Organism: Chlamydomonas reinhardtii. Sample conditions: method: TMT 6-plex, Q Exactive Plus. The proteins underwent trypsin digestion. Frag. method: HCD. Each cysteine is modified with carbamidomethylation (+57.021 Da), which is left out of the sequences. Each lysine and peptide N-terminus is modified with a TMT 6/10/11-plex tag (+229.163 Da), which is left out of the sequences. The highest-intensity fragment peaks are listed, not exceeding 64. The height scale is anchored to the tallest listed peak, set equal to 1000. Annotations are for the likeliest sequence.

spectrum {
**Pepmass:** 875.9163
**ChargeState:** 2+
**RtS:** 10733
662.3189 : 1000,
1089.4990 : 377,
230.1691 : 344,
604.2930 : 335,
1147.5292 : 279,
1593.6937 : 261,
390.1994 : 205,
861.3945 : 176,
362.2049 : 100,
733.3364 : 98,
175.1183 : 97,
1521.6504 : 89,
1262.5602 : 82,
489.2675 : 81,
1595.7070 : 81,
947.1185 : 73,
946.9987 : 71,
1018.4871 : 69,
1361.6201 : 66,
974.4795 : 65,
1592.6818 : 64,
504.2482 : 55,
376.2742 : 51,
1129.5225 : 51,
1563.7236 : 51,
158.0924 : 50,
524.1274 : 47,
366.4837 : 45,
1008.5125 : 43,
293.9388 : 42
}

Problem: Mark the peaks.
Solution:
175.1183	y1 +R
504.2482	y6
662.3189	y8 +GT
1018.4871	y11 +QLD
1147.5292	y12 +E
1262.5602	y13 +D
1361.6201	y14 +V
390.1994	b1 +C
489.2675	b2 +V
604.2930	b3 +D
733.3364	b4 +E
861.3945	b5 +Q
974.4795	b6 +L
1089.4990	b7 +D
158.0924	y1-NH3
362.2049	a1
230.1691	intact tag

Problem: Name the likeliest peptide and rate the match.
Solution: CVDEQLDGTGAGGSR
Est. probability: 99%
Lower-ranked matches: none